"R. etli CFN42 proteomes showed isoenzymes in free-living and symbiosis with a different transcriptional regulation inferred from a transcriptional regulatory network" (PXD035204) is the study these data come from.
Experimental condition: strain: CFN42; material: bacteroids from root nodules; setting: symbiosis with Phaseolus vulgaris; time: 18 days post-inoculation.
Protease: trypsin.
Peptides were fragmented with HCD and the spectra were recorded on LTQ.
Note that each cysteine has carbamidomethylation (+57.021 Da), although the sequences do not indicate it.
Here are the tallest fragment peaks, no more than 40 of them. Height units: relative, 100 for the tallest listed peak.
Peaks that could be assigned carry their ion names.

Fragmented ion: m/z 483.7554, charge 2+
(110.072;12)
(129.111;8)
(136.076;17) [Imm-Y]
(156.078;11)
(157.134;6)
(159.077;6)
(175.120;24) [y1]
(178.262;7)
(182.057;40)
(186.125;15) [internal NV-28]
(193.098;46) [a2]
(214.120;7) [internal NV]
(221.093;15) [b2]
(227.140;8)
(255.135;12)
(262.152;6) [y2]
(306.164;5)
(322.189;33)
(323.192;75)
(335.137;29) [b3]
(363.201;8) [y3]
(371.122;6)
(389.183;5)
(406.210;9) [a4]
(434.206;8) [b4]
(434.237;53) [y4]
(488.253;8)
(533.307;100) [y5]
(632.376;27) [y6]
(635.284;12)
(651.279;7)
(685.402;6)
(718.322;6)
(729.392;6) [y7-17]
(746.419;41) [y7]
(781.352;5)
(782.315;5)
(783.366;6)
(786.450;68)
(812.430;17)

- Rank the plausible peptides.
  GYNVVATSR, very high, 99%